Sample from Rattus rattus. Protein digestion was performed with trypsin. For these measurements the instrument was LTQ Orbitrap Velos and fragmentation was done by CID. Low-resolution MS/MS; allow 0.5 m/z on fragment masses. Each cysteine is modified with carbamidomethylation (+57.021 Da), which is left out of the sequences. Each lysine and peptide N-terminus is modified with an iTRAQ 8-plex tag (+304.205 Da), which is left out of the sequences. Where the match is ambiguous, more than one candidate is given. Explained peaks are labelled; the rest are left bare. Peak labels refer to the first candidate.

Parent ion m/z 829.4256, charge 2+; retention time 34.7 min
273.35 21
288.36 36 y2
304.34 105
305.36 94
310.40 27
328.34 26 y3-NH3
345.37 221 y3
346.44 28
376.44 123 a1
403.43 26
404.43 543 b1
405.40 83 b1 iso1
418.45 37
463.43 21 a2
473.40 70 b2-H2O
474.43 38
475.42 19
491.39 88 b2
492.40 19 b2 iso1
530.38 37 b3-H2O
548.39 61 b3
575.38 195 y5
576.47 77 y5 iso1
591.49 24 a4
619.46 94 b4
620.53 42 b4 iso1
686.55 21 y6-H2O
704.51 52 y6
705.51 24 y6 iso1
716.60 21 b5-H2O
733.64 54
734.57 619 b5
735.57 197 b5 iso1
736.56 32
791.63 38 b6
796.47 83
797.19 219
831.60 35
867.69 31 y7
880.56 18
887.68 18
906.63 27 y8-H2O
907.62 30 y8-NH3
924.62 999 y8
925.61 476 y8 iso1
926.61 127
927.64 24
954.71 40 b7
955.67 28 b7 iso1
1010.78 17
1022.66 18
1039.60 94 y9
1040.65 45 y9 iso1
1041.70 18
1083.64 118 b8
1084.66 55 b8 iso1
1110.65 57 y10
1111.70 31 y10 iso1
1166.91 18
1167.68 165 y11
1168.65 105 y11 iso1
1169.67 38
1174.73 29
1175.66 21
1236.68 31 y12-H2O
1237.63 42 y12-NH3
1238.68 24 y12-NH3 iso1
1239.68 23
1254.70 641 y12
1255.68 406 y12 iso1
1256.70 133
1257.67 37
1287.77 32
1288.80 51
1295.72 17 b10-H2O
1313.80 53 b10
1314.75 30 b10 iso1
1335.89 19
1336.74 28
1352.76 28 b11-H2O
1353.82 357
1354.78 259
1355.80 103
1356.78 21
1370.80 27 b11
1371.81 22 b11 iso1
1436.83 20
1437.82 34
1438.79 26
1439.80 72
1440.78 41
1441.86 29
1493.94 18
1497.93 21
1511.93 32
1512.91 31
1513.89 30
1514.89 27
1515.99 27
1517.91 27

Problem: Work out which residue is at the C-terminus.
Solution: Residue: arginine (R).

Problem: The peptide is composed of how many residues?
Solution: The peptide is 13 residues long.

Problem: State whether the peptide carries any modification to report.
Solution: Modifications to report: none.

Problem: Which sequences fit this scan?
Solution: VSGADGYETEGIR
Est. probability: 90%

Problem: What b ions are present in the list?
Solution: b1, b2, b3, b4, b5, b6, b7, b8, b10 and b11.

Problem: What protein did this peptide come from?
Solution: DNA replication licensing factor MCM6 (Mcm6, A0ABK0L4H1, Rattus norvegicus), residues 317 to 329.

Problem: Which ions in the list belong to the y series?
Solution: y2, y3, y5, y6, y7, y8, y9, y10, y11 and y12.